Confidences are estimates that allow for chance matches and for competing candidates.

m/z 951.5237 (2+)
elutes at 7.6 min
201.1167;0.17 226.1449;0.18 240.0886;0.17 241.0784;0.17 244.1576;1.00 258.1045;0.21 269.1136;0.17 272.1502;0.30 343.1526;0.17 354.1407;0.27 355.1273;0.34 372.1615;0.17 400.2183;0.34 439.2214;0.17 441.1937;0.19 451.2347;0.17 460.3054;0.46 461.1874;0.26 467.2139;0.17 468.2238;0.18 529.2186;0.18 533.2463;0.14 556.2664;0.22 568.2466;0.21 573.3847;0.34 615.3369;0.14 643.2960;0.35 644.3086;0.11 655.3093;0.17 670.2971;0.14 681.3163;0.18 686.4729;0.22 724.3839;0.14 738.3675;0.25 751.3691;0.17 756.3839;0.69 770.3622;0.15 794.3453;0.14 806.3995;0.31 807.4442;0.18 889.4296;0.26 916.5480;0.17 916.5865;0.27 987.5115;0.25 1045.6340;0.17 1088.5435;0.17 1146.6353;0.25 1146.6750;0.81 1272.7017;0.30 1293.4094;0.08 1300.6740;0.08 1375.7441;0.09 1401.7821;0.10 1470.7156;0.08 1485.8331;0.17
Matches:
* [+57.0215]-TLQENITETELLSLIK [tentative, 40%]
* another sequence or form [tentative, 60%]
Measured neutral mass: 1901.033 Da
Assigned peaks: 460.3054 (y4); 686.4729 (y6); 916.5865 (y8); 1045.6340 (y9); 1146.6750 (y10); 400.2183 (b3); 643.2960 (b5); 756.3839 (b6); 1485.8331 (y13-NH3); 807.4442 (y14-NH3^2+); 738.3675 (b6-H2O); 461.1874 (int TETE)

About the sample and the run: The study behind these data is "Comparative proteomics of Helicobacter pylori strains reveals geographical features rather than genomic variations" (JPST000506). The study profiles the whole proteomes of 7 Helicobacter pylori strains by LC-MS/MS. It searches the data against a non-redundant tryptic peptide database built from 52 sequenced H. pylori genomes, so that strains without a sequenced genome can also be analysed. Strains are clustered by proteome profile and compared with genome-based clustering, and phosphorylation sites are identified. Protein cleavage by trypsin.